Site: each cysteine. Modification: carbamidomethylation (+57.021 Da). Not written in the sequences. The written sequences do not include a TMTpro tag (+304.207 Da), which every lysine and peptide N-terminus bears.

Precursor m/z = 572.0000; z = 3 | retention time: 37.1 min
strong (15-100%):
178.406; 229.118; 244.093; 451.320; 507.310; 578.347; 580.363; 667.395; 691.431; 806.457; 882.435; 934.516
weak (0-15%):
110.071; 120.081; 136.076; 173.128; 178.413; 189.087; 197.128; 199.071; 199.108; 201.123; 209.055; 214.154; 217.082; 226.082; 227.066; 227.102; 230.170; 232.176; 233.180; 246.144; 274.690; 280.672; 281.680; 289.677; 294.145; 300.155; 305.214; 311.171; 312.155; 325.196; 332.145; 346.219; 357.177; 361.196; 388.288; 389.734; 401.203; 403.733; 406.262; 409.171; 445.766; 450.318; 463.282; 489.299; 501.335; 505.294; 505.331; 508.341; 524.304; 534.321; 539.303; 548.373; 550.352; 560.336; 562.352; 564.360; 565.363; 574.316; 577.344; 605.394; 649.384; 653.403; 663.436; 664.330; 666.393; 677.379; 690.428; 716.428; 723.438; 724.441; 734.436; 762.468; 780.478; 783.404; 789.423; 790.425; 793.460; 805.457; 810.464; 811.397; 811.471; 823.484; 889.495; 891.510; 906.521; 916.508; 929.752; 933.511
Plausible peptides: {"TTALDQLSEK": "99%"}
Error: -1.4 ppm | Intensity explained: 70% | Source protein: Centromere protein F (CENPF, P49454) | Position in protein: 1974-1983
Marked peaks: int LS-CO at 173.128, int SE-CO at 189.087, int SE-H2O at 199.071, int LS at 201.123, int SE at 217.082, int LD at 229.118, int DQ at 244.093, y2-H2O++ at 281.680, int ALD at 300.155, tag ion at 305.214, y3-H2O++ at 325.196, int LDQ at 357.177, int TALD at 401.203, b1+ at 406.262, y5-H2O++ at 445.766, y1+ at 451.320, b2-H2O+ at 489.299, b2+ at 507.310, a3+ at 550.352, b3-H2O+ at 560.336, y2-H2O+ at 562.352, b3+ at 578.347, y2+ at 580.363, y3-H2O+ at 649.384, a4+ at 663.436, y3+ at 667.395, b4+ at 691.431, y4-H2O+ at 762.468, y4+ at 780.478, b5+ at 806.457, y5-NH3+ at 891.510, a6+ at 906.521, b6-H2O+ at 916.508, b6+ at 934.516

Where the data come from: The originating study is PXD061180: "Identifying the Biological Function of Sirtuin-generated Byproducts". The biological material was derived from Homo sapiens. Recorded for this sample: strain: HCT116; material: cell lysate; extract: soluble fraction after 48-58 °C heat gradient; multiplexed treatments: water control, O-acetyl-ADP-ribose, ADP-ribose, nicotinamide, NAD, AMP (1 mM each). Digest: trypsin. The instrument in this experiment was Orbitrap Fusion Lumos; ions were fragmented by HCD.